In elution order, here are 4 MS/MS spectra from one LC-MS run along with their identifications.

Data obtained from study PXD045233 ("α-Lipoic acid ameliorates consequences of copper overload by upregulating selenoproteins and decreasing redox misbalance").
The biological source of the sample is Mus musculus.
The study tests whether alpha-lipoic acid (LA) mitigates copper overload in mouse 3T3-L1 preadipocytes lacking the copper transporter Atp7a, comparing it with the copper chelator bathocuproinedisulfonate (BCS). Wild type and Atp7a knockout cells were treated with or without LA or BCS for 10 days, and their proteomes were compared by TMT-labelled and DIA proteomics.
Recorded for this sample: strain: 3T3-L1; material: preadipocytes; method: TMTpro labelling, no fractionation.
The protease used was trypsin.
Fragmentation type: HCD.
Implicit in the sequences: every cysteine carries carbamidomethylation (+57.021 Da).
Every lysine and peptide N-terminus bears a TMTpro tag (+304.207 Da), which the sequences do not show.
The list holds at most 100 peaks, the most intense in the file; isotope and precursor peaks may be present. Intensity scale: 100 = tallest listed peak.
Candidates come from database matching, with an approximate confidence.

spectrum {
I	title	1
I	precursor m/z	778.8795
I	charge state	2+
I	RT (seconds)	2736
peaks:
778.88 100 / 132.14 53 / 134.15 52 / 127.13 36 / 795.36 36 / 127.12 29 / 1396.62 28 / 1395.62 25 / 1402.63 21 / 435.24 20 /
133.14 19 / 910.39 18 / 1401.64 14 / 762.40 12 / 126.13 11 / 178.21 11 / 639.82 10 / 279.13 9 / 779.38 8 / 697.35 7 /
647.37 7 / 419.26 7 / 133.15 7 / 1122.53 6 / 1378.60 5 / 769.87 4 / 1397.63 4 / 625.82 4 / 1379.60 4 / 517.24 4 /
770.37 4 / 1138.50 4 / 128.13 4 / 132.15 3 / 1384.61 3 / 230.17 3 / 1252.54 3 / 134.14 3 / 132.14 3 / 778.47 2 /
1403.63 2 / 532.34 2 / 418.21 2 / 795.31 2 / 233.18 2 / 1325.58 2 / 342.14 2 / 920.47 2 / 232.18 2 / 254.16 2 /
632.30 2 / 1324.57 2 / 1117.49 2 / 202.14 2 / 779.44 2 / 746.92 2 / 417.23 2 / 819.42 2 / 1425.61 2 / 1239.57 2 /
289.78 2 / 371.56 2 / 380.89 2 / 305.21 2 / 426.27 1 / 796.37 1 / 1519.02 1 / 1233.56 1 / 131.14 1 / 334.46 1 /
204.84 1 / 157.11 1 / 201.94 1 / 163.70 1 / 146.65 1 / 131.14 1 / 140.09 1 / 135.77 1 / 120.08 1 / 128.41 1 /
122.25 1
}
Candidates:
1. NIDDGTSDRPY, 0.99
Cleavages seen: 8 of 10
Annotation: 778.88 [precursor++], 132.14 [reporter ion], 134.15 [reporter ion], 127.13 [reporter ion], 795.36 [y7], 127.12 [reporter ion], 435.24 [y3], 133.14 [reporter ion], 910.39 [y8], 762.40 [b4], 126.13 [reporter ion], 639.82 [b9++], 279.13 [y2], 779.38 [precursor++ iso1], 647.37 [b3], 419.26 [b1], 133.15 [reporter ion], 1122.53 [b8], 769.87 [precursor-H2O++], 1138.50 [y10], 128.13 [reporter ion], 132.15 [reporter ion], 134.14 [reporter ion], 132.14 [reporter ion], 532.34 [b2], 418.21 [y3-NH3], 920.47 [b6], 254.16 [int(RP)], 417.23 [y3-H2O], 819.42 [b5], 305.21 [whole tag], 796.37 [y7 iso1], 131.14 [reporter ion], 131.14 [reporter ion]

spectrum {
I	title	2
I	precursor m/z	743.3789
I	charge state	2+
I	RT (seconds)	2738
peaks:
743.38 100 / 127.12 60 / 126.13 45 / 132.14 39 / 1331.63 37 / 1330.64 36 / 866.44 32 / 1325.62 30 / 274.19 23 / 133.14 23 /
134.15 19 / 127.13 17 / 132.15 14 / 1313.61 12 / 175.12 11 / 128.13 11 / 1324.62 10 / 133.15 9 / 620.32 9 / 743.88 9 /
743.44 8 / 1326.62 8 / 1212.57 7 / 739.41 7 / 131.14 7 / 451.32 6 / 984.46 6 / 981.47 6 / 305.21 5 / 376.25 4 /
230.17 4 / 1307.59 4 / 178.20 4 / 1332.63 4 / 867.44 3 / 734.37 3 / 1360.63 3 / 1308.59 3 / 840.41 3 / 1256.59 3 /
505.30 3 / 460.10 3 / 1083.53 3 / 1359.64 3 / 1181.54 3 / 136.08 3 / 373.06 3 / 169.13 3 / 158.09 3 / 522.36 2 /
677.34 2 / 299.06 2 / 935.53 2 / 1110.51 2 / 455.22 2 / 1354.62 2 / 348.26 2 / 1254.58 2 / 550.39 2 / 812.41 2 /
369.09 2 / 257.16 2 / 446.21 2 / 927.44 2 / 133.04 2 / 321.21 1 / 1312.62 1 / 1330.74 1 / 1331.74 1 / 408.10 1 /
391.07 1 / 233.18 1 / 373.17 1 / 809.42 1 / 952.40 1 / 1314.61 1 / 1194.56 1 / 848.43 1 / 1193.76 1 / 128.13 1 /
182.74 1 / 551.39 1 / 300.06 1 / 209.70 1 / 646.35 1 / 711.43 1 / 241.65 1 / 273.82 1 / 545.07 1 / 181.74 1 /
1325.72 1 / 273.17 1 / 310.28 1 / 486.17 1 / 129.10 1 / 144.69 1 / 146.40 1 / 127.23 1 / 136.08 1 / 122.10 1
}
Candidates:
1. AEDGYSGVEVR, 0.99
Cleavages seen: 10 of 10
Annotation: 743.38 [precursor++], 127.12 [reporter ion], 126.13 [reporter ion], 132.14 [reporter ion], 866.44 [y8], 274.19 [y2], 133.14 [reporter ion], 134.15 [reporter ion], 127.13 [reporter ion], 132.15 [reporter ion], 175.12 [y1], 128.13 [reporter ion], 133.15 [reporter ion], 620.32 [b3], 743.88 [precursor++ iso1], 1212.57 [b9], 131.14 [reporter ion], 984.46 [b7], 981.47 [y9], 305.21 [whole tag], 376.25 [b1], 867.44 [y8 iso1], 734.37 [precursor-H2O++], 840.41 [b5], 505.30 [b2], 1083.53 [b8], 136.08 [imm(Y)], 158.09 [y1-NH3], 677.34 [b4], 1110.51 [y10], 348.26 [a1], 812.41 [a5], 257.16 [y2-NH3], 927.44 [b6], 373.17 [int(SGVE)], 809.42 [y7], 1194.56 [b9-H2O], 848.43 [y8-H2O], 128.13 [reporter ion], 646.35 [y6]

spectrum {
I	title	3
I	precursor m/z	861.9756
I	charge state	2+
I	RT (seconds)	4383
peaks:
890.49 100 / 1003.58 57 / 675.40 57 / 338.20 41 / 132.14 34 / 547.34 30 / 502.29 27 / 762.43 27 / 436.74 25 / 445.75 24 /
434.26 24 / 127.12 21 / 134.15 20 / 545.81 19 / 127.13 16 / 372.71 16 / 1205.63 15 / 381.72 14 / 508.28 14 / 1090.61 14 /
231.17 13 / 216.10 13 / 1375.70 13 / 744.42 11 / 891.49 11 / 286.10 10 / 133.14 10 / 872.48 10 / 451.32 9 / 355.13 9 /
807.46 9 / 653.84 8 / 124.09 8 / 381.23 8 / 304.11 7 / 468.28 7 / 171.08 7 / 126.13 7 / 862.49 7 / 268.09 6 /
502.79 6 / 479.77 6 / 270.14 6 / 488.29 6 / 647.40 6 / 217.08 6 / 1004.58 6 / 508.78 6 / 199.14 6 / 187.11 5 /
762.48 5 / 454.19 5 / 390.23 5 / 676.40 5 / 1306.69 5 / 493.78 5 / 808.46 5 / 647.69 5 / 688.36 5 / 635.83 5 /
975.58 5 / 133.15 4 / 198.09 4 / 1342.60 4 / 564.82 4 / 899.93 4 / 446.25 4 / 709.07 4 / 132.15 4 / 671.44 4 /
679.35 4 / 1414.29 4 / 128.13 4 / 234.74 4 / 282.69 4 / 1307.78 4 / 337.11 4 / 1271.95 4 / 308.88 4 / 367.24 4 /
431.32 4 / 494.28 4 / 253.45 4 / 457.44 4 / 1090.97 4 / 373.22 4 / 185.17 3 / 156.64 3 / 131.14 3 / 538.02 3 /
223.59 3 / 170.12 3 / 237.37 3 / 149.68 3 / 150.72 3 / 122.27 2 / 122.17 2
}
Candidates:
1. ELQSQISDTSVVL, 0.99
Cleavages seen: 10 of 12
Annotation: 890.49 [b5], 1003.58 [b6], 675.40 [b3], 132.14 [reporter ion], 547.34 [b2], 762.43 [b4], 434.26 [b1], 127.12 [reporter ion], 134.15 [reporter ion], 127.13 [reporter ion], 1205.63 [b8], 1090.61 [b7], 231.17 [y2], 216.10 [int(QS)], 1375.70 [b10-H2O], 744.42 [b4-H2O], 891.49 [b5 iso1], 286.10 [int(SDT-H2O)], 133.14 [reporter ion], 872.48 [b5-H2O], 304.11 [int(SDT)], 126.13 [reporter ion], 862.49 [a5], 647.40 [a3], 217.08 [int(DT)], 1004.58 [b6 iso1], 199.14 [int(VV)], 187.11 [int(SV)], 676.40 [b3 iso1], 1306.69 [b9], 975.58 [a6], 133.15 [reporter ion], 198.09 [int(QS-H2O)], 132.15 [reporter ion], 128.13 [reporter ion], 131.14 [reporter ion]

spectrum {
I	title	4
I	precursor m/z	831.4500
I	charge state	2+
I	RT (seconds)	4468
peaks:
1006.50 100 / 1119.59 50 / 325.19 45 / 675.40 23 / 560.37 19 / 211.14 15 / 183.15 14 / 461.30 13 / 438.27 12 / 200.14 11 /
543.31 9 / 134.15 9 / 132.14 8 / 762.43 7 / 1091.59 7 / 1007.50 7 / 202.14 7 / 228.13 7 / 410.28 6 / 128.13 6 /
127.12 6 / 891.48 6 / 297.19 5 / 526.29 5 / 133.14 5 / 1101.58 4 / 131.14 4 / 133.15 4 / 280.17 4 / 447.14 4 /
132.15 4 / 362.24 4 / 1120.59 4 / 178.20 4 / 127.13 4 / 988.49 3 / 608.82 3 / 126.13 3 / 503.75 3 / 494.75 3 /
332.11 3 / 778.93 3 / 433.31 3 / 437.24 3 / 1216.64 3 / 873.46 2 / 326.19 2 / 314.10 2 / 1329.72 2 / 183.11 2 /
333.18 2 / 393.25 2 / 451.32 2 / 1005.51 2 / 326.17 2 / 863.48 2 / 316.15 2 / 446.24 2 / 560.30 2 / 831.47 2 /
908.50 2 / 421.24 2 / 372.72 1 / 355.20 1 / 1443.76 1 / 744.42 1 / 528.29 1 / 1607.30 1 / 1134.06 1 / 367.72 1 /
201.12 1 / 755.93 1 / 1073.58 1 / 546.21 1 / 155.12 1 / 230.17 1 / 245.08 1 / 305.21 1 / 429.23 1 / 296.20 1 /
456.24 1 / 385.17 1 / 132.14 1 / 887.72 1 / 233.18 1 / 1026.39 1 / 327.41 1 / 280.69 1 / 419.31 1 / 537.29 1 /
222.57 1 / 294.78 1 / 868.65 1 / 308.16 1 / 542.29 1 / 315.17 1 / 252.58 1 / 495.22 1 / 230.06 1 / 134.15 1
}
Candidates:
1. GVVDSEDLPLNIS, 0.95
2. GVVDSEDIPLNLS, 0.05
Cleavages seen: 11 of 12
Annotation under the best match: 1006.50 [b7], 1119.59 [b8], 325.19 [int(PLN)], 675.40 [b4], 560.37 [b3], 211.14 [int(LP)], 183.15 [int(LP-CO)], 461.30 [b2], 438.27 [int(LPLN)], 200.14 [int(LN-CO)], 543.31 [y5], 134.15 [reporter ion], 132.14 [reporter ion], 762.43 [b5], 1091.59 [a8], 1007.50 [b7 iso1], 228.13 [int(LN)], 128.13 [reporter ion], 127.12 [reporter ion], 891.48 [b6], 526.29 [y5-NH3], 133.14 [reporter ion], 1101.58 [b8-H2O], 131.14 [reporter ion], 133.15 [reporter ion], 447.14 [int(DSED)], 132.15 [reporter ion], 362.24 [b1], 1120.59 [b8 iso1], 127.13 [reporter ion], 988.49 [b7-H2O], 126.13 [reporter ion], 332.11 [int(DSE)], 433.31 [a2], 1216.64 [b9], 873.46 [b6-H2O], 326.19 [int(PLN) iso1], 314.10 [int(DSE-H2O)], 1329.72 [b10], 333.18 [y3], 326.17 [int(DLP)], 863.48 [a6], 316.15 [y3-NH3], 1443.76 [b11], 744.42 [b5-H2O], 201.12 [y2-H2O], 245.08 [int(ED)], 305.21 [whole tag], 429.23 [y4-NH3], 132.14 [reporter ion], 315.17 [y3-H2O], 134.15 [reporter ion]